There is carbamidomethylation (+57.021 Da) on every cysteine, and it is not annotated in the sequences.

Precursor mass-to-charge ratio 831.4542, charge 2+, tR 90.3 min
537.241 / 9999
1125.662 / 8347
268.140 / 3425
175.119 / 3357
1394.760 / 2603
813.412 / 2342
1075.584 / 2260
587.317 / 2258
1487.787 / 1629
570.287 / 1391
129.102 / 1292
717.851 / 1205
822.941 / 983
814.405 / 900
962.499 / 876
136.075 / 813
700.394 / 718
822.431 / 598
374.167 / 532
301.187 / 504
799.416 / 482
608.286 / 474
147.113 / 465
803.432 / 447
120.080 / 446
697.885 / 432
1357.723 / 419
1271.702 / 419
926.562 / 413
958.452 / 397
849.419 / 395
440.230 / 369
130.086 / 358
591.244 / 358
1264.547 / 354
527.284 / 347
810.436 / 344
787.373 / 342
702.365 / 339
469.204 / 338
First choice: (pyro)-QRPGDAQIIIPVSER (99%)
Modified residues: cyclisation to pyroglutamate on the N-terminus; Monoisotopic mass: 1660.8897 Da; Mass error: +2.5 ppm; Matched intensity: 77%; Bond coverage: 9 of 14; Measured neutral mass: 1660.894 Da; Order not shown by the fragments: Q1-R2, P3-D5, P11-V12, S13-E14
Explained peaks:
537.241 / 9999 [b5]
1125.662 / 8347 [y10]
268.140 / 3425 [b2]
175.119 / 3357 [y1]
1394.760 / 2603 [y13]
813.412 / 2342 [?]
1075.584 / 2260 [b10]
587.317 / 2258 [y5]
1487.787 / 1629 [b14]
570.287 / 1391 [y5-NH3]
129.102 / 1292 [?]
717.851 / 1205 [?]
822.941 / 983 [precursor-NH3^2]
814.405 / 900 [?]
962.499 / 876 [b9]
136.075 / 813 [?]
700.394 / 718 [y6]
822.431 / 598 [precursor-H2O^2]
374.167 / 532 [y3-NH3]
301.187 / 504 [?]
799.416 / 482 [?]
608.286 / 474 [b6]
147.113 / 465 [?]
803.432 / 447 [?]
120.080 / 446 [?]
697.885 / 432 [y13^2]
1357.723 / 419 [?]
1271.702 / 419 [b12]
926.562 / 413 [y8]
958.452 / 397 [?]
849.419 / 395 [b8]
440.230 / 369 [?]
130.086 / 358 [?]
591.244 / 358 [b6-NH3]
1264.547 / 354 [?]
527.284 / 347 [?]
810.436 / 344 [?]
787.373 / 342 [?]
702.365 / 339 [?]
469.204 / 338 [int PGDAQ]

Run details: The protease used was trypsin. Run on Orbitrap Exploris 480, fragmented with HCD.